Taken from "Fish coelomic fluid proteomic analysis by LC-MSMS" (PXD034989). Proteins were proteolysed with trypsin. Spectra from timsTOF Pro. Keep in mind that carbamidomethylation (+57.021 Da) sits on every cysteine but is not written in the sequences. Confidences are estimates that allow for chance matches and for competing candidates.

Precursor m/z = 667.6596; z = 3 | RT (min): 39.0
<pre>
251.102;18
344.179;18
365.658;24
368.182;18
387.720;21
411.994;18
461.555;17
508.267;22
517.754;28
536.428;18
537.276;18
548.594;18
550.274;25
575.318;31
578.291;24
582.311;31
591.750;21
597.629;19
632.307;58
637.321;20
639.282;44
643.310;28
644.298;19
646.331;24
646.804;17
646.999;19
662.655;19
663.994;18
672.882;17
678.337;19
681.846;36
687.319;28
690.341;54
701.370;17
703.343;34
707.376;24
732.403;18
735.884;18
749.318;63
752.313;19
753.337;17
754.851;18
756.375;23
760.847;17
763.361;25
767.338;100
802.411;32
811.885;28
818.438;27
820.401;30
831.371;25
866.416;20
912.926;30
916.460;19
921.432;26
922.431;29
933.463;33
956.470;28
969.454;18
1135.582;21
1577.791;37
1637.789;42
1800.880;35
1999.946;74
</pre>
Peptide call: AEFKVDKDTTVQVDM[+15.9949]MK
Posterior probability: 60%
Also possible: AEFKVDKDTTVQVDMM[+15.9949]K - 35%
Peak identities for the leading candidate:
<pre>
251.102;18 "none"
344.179;18 "none"
365.658;24 "none"
368.182;18 "none"
387.720;21 "none"
411.994;18 "none"
461.555;17 "none"
508.267;22 "none"
517.754;28 "b9++"
536.428;18 "none"
537.276;18 "none"
548.594;18 "none"
550.274;25 "none"
575.318;31 "b5"
578.291;24 "none"
582.311;31 "none"
591.750;21 "none"
597.629;19 "none"
632.307;58 "none"
637.321;20 "none"
639.282;44 "y5"
643.310;28 "none"
644.298;19 "none"
646.331;24 "none"
646.804;17 "none"
646.999;19 "none"
662.655;19 "none"
663.994;18 "none"
672.882;17 "none"
678.337;19 "none"
681.846;36 "b12++"
687.319;28 "none"
690.341;54 "b6"
701.370;17 "none"
703.343;34 "y6-CH4SO"
707.376;24 "none"
732.403;18 "none"
735.884;18 "none"
749.318;63 "none"
752.313;19 "none"
753.337;17 "none"
754.851;18 "y13-NH3++"
756.375;23 "none"
760.847;17 "none"
763.361;25 "y13++"
767.338;100 "y6"
802.411;32 "y7-CH4SO"
811.885;28 "none"
818.438;27 "b7"
820.401;30 "none"
831.371;25 "none"
866.416;20 "none"
912.926;30 "none"
916.460;19 "none"
921.432;26 "none"
922.431;29 "none"
933.463;33 "b8"
956.470;28 "none"
969.454;18 "none"
1135.582;21 "none"
1577.791;37 "none"
1637.789;42 "none"
1800.880;35 "y15"
1999.946;74 "none"
</pre>